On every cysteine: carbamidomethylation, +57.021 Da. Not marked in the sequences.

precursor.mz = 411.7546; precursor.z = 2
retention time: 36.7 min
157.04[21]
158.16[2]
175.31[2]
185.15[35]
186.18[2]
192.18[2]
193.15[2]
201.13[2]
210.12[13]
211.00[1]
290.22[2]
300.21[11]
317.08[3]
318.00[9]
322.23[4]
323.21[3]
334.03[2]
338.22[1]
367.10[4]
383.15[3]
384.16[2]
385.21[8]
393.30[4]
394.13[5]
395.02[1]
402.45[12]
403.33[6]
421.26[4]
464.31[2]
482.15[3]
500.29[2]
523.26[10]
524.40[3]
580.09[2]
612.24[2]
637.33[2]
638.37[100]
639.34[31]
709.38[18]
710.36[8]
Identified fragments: [(210.12, "y2"), (323.21, "y3"), (523.26, "y5"), (638.37, "y6"), (709.38, "y7"), (185.15, "b2"), (300.21, "b3"), (500.29, "b5"), (193.15, "y2-NH3"), (393.30, "y4-NH3"), (482.15, "b5-H2O"), (157.04, "a2"), (385.21, "a4"), (402.45, "precursor-H2O²⁺"), (524.40, "y5 13C"), (639.34, "y6 13C"), (710.36, "y7 13C")]
Call: LADISLGK[Label:13C(6)]
How sure: very strong
Next best: none close
Modifications: a heavy SILAC label on K8
Monoisotopic mass: 821.4954 Da
Error: -0.9 ppm
Intensity explained: 81%
Backbone bonds with an ion: 5 of 7
Observed mass: 821.495 Da
Residues whose order the peaks leave open: I4-S5, G7-K8

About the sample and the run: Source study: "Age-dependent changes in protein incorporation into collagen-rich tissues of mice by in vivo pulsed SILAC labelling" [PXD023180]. Derived from Mus musculus. Digestion enzyme: trypsin. Peptides were fragmented with CID. MS2 resolution: low (0.5 m/z tolerance).